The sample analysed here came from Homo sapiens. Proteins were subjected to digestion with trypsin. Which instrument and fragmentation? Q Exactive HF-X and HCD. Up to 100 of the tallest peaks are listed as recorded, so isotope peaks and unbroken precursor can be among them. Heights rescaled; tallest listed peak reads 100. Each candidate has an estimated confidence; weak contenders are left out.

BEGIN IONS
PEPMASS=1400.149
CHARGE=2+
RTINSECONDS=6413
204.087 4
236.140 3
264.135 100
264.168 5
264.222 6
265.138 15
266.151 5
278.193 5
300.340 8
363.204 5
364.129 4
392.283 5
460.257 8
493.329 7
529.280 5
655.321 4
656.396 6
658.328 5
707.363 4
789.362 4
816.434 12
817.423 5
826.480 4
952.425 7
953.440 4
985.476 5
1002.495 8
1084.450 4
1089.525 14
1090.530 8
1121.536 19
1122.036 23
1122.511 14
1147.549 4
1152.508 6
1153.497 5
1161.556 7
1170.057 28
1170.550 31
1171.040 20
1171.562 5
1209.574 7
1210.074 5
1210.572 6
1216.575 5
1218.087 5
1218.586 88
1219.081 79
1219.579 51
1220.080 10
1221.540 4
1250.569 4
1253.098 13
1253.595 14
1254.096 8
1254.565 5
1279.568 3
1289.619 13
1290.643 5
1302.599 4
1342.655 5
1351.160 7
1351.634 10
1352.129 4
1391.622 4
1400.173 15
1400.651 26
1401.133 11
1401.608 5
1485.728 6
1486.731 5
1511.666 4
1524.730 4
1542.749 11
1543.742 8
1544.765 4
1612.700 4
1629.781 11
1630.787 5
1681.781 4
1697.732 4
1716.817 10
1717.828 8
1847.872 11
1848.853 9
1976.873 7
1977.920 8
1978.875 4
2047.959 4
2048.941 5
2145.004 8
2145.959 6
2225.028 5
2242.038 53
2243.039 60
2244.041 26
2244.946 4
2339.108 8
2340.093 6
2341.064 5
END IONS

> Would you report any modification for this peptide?
Yes, list phosphorylation on S3, carbamidomethylation on C20 and a SILAC label on K25.

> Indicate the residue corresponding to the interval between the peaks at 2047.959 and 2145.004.
Observed 97.045, residue mass 97.053, matched to proline (P).

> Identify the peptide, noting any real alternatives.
{"VPS(+79.97)PPPPAEMSSGPVAESWC(+57.02)YTQIK(+4.03)": "secure"}

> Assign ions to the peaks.
* 264.22 = y2
* 266.15 = b3-H3PO4
* 363.20 = b4-H3PO4
* 364.13 = b3
* 392.28 = y3
* 460.26 = b5-H3PO4
* 493.33 = y4
* 656.40 = y5
* 816.43 = y6
* 952.43 = b9
* 985.48 = b10-H3PO4
* 1002.50 = y7
* 1089.53 = y8
* 1090.53 = y8 M+1
* 1121.54 = y20++
* 1122.04 = y20++ M+1
* 1161.56 = y21-NH3++
* 1170.06 = y21++
* 1170.55 = y21++ M+1
* 1209.57 = y22-H2O++
* 1210.07 = y22-H2O++ M+1
* 1210.57 = y22-H2O++ M+2
* 1216.58 = b13-H3PO4
* 1218.59 = y9
* 1219.58 = y9 M+1
* 1253.10 = y23-H3PO4++
* 1253.60 = y23-H3PO4++ M+1
* 1254.10 = y23-H3PO4++ M+2
* 1289.62 = y10
* 1351.16 = parent-H3PO4++
* 1391.62 = parent-NH3++
* 1485.73 = y12
* 1486.73 = y12 M+1
* 1524.73 = y13-H2O
* 1542.75 = y13
* 1543.74 = y13 M+1
* 1629.78 = y14
* 1630.79 = y14 M+1
* 1716.82 = y15
* 1717.83 = y15 M+1
* 1847.87 = y16
* 1976.87 = y17
* 2047.96 = y18
* 2145.00 = y19
* 2225.03 = y20-NH3
* 2242.04 = y20
* 2243.04 = y20 M+1
* 2244.04 = y20 M+2
* 2339.11 = y21
* 2340.09 = y21 M+1

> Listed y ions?
y2, y3, y4, y5, y6, y7, y8, y9, y10, y12, y13, y14, y15, y16, y17, y18, y19, y20 and y21.

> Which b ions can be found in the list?
b3 and b9.

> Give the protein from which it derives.
Speckle-type POZ protein (SPOP, O43791), residues 4 to 28.